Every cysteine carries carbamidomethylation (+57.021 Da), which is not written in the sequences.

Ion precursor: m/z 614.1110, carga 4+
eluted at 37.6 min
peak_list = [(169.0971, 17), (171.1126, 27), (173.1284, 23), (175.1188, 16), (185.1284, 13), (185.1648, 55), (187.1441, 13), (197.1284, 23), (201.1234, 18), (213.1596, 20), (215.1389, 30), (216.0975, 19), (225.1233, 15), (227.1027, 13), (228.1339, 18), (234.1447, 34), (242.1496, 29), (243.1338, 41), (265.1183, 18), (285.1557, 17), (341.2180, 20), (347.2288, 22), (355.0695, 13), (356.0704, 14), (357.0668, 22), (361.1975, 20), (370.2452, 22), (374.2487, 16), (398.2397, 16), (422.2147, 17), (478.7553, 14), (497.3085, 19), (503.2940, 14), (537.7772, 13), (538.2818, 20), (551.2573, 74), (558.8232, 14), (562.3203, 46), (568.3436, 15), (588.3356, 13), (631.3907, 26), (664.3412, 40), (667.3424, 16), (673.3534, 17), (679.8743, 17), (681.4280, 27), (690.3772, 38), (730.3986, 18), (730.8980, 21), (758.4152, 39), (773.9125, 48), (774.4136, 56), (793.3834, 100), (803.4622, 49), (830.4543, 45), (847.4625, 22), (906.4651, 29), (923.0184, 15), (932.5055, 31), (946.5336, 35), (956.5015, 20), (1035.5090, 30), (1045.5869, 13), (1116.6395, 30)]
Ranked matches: {"VLGGLGIAILSTNQGIVTDKEARK": "99%"}
PTMs: none; Theoretical neutral mass: 2452.4013 Da; Share of listed intensity explained: 35%; Bond coverage: 13 of 23; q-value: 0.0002; Protein match: Small ribosomal subunit protein uS8 (rpsH, C7GCZ1); Position in protein: 98-121; Species: Roseburia intestinalis; Residues whose order the peaks leave open: V1-L2, G3-G6, I7-A8, N13-Q14, G15-I16, T18-D19, A22-K24
Matched peaks: a2 at 185.1648, b2 at 213.1596, int LGG at 228.1339, int GIA at 242.1496, int GGLG at 285.1557, int LGGL at 341.2180, y3 at 374.2487, int QGIV at 398.2397, b6 at 497.3085, y4 at 503.2940, y10(2+) at 558.8232, y5 at 631.3907, y12(2+) at 679.8743, b8 at 681.4280, y13(2+) at 730.3986, y13(2+) M+1 at 730.8980, y14(2+) at 773.9125, y14(2+) M+1 at 774.4136, y15(2+) at 830.4543, y7 at 847.4625, y8 at 946.5336, y10 at 1116.6395

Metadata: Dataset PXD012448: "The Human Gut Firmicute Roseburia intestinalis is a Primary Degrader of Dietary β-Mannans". The sample originates from Roseburia intestinalis L1-82. Sample conditions: strain: L1-82; genome: PRJNA30005; medium: YCFA with 0.5% acetylated galactoglucomannan; time: mid-exponential phase. The digestion used trypsin. Peptides were fragmented with HCD and the spectra were recorded on Q Exactive.